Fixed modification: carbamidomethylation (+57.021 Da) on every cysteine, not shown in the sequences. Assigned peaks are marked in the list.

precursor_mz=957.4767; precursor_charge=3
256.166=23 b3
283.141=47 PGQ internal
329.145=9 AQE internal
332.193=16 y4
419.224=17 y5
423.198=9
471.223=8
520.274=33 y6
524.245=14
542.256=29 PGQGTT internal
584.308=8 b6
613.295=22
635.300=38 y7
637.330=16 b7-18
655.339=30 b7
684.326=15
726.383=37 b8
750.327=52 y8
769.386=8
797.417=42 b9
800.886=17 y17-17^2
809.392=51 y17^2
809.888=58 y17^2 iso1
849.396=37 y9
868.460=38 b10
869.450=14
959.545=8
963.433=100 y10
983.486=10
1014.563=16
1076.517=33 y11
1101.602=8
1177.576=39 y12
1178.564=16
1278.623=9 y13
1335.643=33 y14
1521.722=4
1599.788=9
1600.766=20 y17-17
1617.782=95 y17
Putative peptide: ALAAQEAAAANSAIPGQGTTINVDDTSGGAK 0.99
Chemical formula: C118H196N36O47; Calculated monoisotopic mass: 2869.4054 Da; Precursor error: +1.0 ppm; Intensity explained: 85%; Neutral mass: 2869.408 Da; Residues the ladder does not order: A1-A3, A4-E6, N11-I14, P15-Q17, G28-K31

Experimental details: Derived from Arabidopsis thaliana. Recorded for this sample: strain: Col-0; material: roots; treatment: naphthyl acetic acid; dose: 5 µM; time: 3 days after treatment (17 days growth); medium: 0.3x Murashige and Skoog, 1% sucrose, liquid; extract: anti-GFP co-immunoprecipitation of crosslinked microsomes. Enzymatic digestion was performed using trypsin. What were the spectra measured on? Q Exactive.